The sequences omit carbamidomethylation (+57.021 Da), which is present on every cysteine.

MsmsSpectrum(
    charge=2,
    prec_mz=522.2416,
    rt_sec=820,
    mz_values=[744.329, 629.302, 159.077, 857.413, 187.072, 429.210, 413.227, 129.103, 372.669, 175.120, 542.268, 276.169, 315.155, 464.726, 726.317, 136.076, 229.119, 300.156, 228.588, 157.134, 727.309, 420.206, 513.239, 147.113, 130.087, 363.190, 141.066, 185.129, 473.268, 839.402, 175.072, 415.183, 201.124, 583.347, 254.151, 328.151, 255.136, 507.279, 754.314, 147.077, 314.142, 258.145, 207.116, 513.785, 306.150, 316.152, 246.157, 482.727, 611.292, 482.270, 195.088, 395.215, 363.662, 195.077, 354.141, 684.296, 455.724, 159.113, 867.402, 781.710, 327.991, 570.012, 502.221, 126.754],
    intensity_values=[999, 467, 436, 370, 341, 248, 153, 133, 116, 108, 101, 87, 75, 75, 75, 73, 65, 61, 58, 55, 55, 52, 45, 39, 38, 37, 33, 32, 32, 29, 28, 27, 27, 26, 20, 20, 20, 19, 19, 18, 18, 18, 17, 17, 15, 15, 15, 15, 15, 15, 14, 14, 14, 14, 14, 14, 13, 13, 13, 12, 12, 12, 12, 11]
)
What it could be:
1. DALDSEHTR: high
Modified residues: none
Elemental formula: C41H66N14O18
Calculated monoisotopic mass: 1042.4680 Da
Protein's organism: Homo sapiens
Observed mass: 1042.469 Da
Stretches of unproven order: none
Explained peaks:
157.134 → internal AL-CO
159.077 → a(2)
175.120 → y(1)
185.129 → internal AL
187.072 → b(2)
201.124 → internal LD-CO
229.119 → internal LD
276.169 → y(2)
300.156 → b(3)
306.150 → y(5)-H2O 2+
315.155 → y(5) 2+
316.152 → internal LDS
354.141 → internal SEH
363.662 → y(6)-H2O 2+
372.669 → y(6) 2+
395.215 → y(3)-H2O
413.227 → y(3)
415.183 → b(4)
420.206 → y(7)-H2O 2+
429.210 → y(7) 2+
455.724 → y(8)-H2O 2+
464.726 → y(8) 2+
502.221 → b(5)
513.239 → precursor-H2O 2+
542.268 → y(4)
611.292 → y(5)-H2O
629.302 → y(5)
726.317 → y(6)-H2O
727.309 → y(6)-NH3
744.329 → y(6)
839.402 → y(7)-H2O
857.413 → y(7)

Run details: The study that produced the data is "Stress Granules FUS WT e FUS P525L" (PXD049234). Origin (species): Homo sapiens. The study characterises the protein content of stress granules in a neural human cell model carrying wild-type FUS or the ALS-linked FUS P525L mutant. Stress granules induced by arsenite were immunoprecipitated through GFP-tagged G3BP1, with beads-only controls, in triplicate. Recorded for this sample: material: stress granule immunoprecipitate; genotype: FUS P525L; treatment: anti-GFP pull-down (GFP-G3BP1); stress: sodium arsenite 0.5 mM. The digestion used trypsin. MS/MS on Orbitrap Exploris 480, fragmentation by HCD.